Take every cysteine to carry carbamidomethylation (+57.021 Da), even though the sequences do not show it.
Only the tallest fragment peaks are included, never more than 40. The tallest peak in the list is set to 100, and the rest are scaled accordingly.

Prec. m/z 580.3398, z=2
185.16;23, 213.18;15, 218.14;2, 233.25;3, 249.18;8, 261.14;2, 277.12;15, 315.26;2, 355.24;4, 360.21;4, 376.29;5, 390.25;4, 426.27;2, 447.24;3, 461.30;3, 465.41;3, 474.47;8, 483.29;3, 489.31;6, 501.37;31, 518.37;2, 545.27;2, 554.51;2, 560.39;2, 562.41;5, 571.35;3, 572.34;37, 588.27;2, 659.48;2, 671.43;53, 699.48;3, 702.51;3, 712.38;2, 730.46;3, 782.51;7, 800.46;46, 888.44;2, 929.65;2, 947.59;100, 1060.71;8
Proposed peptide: VLFEVAPSVAK
Confidence: near certain
PTMs: none
Precursor error: +0.2 ppm
Intensity explained: 82%
Neutral mass: 1158.665 Da
Fragment ions: 947.59 = y9, 671.43 = y7, 800.46 = y8, 572.34 = y6, 501.37 = y5, 185.16 = a2, 213.18 = b2, 474.47 = y9(2+), 1060.71 = y10, 782.51 = y8-H2O, 489.31 = b4, 360.21 = b3, 461.30 = a4, 465.41 = y9-H2O(2+), 483.29 = y5-H2O, 560.39 = a5, 588.27 = b5, 218.14 = y2, 659.48 = b6

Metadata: Digest: trypsin. Run on Orbitrap Fusion Lumos. MS2 resolution: low (0.5 m/z tolerance).